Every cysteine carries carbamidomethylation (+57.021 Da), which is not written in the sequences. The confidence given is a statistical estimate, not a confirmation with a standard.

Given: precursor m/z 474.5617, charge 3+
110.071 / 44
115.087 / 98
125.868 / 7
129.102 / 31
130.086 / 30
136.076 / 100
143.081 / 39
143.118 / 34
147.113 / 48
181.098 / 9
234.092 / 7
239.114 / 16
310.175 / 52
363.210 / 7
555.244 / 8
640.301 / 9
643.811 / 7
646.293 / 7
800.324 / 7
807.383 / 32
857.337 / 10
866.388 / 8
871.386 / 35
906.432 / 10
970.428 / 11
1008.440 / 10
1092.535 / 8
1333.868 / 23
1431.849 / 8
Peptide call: AAGITHGM(ox)DELYK 99%
PTMs: oxidation on M8 | Formula: C61H96N16O21S | Monoisotopic mass: 1420.6657 Da | Backbone bonds with an ion: 6 of 12 | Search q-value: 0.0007 | Protein match: Green fluorescent protein (GFP, P42212) | Location: 226-238 | Specificity: one end was not made by the enzyme | Order not shown by the fragments: G3-I4, G7-L11
Ion assignments:
110.071 / 44 immonium H
115.087 / 98 a2
125.868 / 7 ?
129.102 / 31 y1-H2O
130.086 / 30 y1-NH3
136.076 / 100 immonium Y
143.081 / 39 b2
143.118 / 34 ?
147.113 / 48 y1
181.098 / 9 ?
234.092 / 7 ?
239.114 / 16 internal TH
310.175 / 52 y2
363.210 / 7 ?
555.244 / 8 y9^2
640.301 / 9 y11^2
643.811 / 7 ?
646.293 / 7 ?
800.324 / 7 ?
807.383 / 32 y7-CH4SO
857.337 / 10 ?
866.388 / 8 ?
871.386 / 35 y7
906.432 / 10 ?
970.428 / 11 ?
1008.440 / 10 y8
1092.535 / 8 ?
1333.868 / 23 ?
1431.849 / 8 ?

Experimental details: The sample was obtained from Verticillium dahliae JR2. The sample: strain: JR2; material: mycelium; medium: potato dextrose medium; time: 72 h growth; extract: GFP-Trap affinity pull-down. Digestion: trypsin. Mass spectrometer used: Q Exactive HF. The software merged each recognised isotope cluster into one peak at charge 1.